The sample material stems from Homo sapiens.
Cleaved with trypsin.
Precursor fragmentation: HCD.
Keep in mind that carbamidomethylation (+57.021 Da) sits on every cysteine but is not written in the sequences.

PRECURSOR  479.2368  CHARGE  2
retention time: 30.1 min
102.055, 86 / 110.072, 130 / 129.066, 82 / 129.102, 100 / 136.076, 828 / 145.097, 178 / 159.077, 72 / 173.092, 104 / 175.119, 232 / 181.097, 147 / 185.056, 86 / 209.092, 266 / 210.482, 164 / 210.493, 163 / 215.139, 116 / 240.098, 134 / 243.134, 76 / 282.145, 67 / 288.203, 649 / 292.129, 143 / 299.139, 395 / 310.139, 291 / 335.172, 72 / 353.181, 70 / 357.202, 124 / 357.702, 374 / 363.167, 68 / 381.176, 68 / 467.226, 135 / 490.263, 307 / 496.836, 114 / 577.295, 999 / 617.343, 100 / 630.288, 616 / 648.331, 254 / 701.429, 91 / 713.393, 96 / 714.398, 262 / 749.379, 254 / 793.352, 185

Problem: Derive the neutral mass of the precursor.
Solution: Result 956.459 Da; calc: (m/z − 1.00728) × 2.

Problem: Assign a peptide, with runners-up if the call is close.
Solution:
- [Gln->pyro-Glu]-QPTASSDLR [0.99]

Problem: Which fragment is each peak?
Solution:
- 175.119: y1+
- 288.203: y2+
- 490.263: y4+
- 577.295: y5+
- 648.331: y6+
- 749.379: y7+
- 209.092: b2+
- 310.139: b3+
- 381.176: b4+
- 292.129: b3-H2O+
- 363.167: b4-H2O+
- 181.097: a2+
- 282.145: a3+
- 353.181: a4+
- 145.097: internal TA-CO
- 159.077: internal AS
- 173.092: internal TA

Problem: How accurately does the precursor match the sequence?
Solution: The calculated m/z comes out at 479.2354, for an error of +2.8 ppm.

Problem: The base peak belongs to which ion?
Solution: m/z 577.295 = y5+; the last 5 residues (SSDLR), charge 1+.

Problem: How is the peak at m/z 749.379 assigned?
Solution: Ion: y7+. m/z: 749.379. Corresponds to the last 7 residues (TASSDLR), charge 1+.

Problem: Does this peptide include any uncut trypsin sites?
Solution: The peptide contains none.